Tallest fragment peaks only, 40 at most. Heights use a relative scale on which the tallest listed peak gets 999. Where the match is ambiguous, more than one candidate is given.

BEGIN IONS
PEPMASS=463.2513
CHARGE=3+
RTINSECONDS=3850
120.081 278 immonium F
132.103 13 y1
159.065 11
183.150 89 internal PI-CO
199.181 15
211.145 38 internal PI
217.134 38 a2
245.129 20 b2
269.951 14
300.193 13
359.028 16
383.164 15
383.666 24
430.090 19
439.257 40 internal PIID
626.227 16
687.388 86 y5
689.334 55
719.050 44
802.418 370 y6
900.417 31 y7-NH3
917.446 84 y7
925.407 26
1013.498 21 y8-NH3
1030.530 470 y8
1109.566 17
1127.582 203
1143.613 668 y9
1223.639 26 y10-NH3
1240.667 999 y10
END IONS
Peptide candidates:
1) FPIIDDRNREL: 99%
PTMs: none | Chemical formula: C61H98N18O19 | Calculated mass: 1386.7256 Da | Error: +4.7 ppm | Share of listed intensity explained: 87% | Backbone bonds with an ion: 7 of 10 | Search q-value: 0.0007 | Protein: Peroxiredoxin-6 (PRDX6, P30041) | Protein positions: 100-110 | Species: Homo sapiens | Stretches of unproven order: R7-E10

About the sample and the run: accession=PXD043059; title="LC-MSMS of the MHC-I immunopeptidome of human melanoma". Sample: Homo sapiens. Recorded for this sample: extract: MHC class I immunoprecipitated peptides. Data were acquired on peptides that had not been treated with a protease. Measurements were performed with orbitrap as the instrument.